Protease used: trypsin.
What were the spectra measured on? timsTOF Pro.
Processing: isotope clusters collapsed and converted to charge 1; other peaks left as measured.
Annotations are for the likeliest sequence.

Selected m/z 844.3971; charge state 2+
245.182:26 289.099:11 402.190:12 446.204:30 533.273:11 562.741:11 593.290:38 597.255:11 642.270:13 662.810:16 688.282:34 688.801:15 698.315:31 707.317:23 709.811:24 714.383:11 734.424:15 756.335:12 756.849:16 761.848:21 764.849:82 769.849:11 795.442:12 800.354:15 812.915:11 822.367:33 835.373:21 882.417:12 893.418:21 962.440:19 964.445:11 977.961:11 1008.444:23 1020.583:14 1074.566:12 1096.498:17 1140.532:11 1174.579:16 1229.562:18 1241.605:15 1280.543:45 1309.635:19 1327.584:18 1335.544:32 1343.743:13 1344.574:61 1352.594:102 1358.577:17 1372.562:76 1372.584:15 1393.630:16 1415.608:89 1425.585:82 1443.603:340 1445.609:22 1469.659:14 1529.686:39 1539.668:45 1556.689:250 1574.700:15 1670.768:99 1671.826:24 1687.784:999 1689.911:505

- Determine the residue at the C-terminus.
  Leucine or isoleucine, written L/I.

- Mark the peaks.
  245.182 (y2+ +LL), 533.273 (y5+ +GC[Carbamidomethyl]A), 1309.635 (y10+), 593.290 (b4+), 893.418 (b6+ +YH), 1008.444 (b7+ +D), 1372.562 (b10+ +FGC[Carbamidomethyl]), 1443.603 (b11+ +A), 1556.689 (b12+ +L), 1425.585 (b11-H2O+), 1539.668 (b12-NH3+), 769.849 (b12-H2O++), 1344.574 (a10+), 1415.608 (a11+), 1687.784 (prec+), 289.099 (int(GC[Carbamidomethyl]A))

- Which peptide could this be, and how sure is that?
  #1 YSQK[hydroxyisobutyryl]YHDFGC[Carbamidomethyl]ALL [90%]

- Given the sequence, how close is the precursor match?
  The calculated m/z equals 844.3929; accordingly, the error equals +5.0 ppm.

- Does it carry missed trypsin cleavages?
  Zero.

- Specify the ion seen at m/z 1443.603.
  m/z 1443.603 is identified as b11+, representing the first 11 residues (YSQKYHDFGCA), charge 1+.